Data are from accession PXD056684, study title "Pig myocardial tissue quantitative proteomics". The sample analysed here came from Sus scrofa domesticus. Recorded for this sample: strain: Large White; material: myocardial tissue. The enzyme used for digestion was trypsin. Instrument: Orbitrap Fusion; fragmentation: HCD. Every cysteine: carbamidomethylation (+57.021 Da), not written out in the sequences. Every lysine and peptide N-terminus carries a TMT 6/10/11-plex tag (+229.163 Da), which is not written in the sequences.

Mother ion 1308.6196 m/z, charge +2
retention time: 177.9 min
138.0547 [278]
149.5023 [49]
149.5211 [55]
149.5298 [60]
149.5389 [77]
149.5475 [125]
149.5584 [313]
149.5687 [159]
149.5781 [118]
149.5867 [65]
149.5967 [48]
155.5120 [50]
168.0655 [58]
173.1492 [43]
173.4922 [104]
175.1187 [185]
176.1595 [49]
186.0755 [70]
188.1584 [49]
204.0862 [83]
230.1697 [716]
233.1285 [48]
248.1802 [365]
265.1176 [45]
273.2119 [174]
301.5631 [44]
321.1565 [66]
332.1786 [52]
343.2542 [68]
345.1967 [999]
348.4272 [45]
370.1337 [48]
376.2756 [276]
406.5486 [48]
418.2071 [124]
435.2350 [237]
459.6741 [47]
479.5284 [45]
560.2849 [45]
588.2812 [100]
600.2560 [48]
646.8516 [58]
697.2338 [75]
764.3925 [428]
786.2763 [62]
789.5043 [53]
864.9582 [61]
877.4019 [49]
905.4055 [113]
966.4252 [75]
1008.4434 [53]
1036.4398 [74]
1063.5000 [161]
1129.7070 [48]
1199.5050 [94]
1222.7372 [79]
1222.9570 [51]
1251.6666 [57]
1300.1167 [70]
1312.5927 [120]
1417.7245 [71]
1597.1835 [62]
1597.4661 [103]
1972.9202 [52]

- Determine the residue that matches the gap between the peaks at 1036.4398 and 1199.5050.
  The observed gap, 163.0652, agrees with the residue mass of tyrosine (Y), 163.0633.

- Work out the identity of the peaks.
  y_1 at 175.12, y_3 at 435.24, y_6 at 764.39, y_9 at 1063.50, y_12 at 1417.72, b_1 at 345.20, b_4 at 588.28, b_7 at 905.41, b_8 at 1036.44, b_9 at 1199.51, b_10 at 1312.59, y_2-NH3 at 321.16, y_3-NH3 at 418.21, a_4 at 560.28, a_8 at 1008.44, precursor-NH3++ at 1300.12, tag ion at 230.17

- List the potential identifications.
  N(+0.98)GGETSEMYLIQPSDSIEPYR
Estimated probability: 0.99

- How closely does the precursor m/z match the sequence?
  The error is -0.7 ppm relative to the theoretical m/z of 1308.6205.

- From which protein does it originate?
  Fibrinogen beta chain (A0A8D0Z5X4), residues 251 to 271; it is shared, with other genes numbering 8.